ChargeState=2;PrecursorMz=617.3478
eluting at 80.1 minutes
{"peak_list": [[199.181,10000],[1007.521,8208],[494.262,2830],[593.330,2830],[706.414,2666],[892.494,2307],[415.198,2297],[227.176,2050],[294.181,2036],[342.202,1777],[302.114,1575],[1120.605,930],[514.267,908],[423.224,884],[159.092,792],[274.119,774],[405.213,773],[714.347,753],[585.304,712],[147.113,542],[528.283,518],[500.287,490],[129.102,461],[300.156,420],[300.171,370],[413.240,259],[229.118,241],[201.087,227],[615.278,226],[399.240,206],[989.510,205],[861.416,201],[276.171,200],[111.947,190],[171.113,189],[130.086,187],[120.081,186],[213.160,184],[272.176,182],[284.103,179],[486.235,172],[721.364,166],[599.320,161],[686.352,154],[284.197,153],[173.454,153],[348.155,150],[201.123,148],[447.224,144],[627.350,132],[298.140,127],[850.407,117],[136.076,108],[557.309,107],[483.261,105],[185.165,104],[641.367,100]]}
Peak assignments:
147.113	y1 +K
294.181	y2 +F
423.224	y3 +E
494.262	y4 +A
593.330	y5 +V
706.414	y6 +L
892.494	y7 +W
1007.521	y8 +D
1120.605	y9 +I
227.176	b2 +LI
342.202	b3 +D
528.283	b4 +W
641.367	b5 +L
129.102	y1-H2O
130.086	y1-NH3
276.171	y2-H2O
405.213	y3-H2O
989.510	y8-H2O
199.181	a2
500.287	a4
171.113	int. VA
185.165	int. LV-CO
201.087	int. AE
201.123	int. ID-CO
213.160	int. LV
229.118	int. ID
272.176	int. WL-CO
274.119	int. DW-CO
284.197	int. LVA
300.156	int. VAE
300.171	int. WL
302.114	int. DW
348.155	int. AEF
399.240	int. WLV
413.240	int. LVAE
415.198	int. IDW
447.224	int. VAEF
514.267	int. DWLV
120.081	F immonium
159.092	W immonium
Best match: LIDWLVAEFK (confident)
PTMs: none; Error: +0.4 ppm; Matched intensity: 93%; Cleavages seen: 9 of 9; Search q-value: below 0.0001; From protein: Chaperone protein DnaK (dnaK, A0AA86AMD5); Protein positions: 230-239; Observed mass: 1232.681 Da

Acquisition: The study covers Sulfurospirillum multivorans and Sulfurospirillum cavolei NBRC 109482. Sample details: material: cells; extract: crude extract, short SDS gel cleanup. The peptides come from proteins digested with trypsin. Instrument used: Orbitrap Fusion. Fragmentation used: HCD.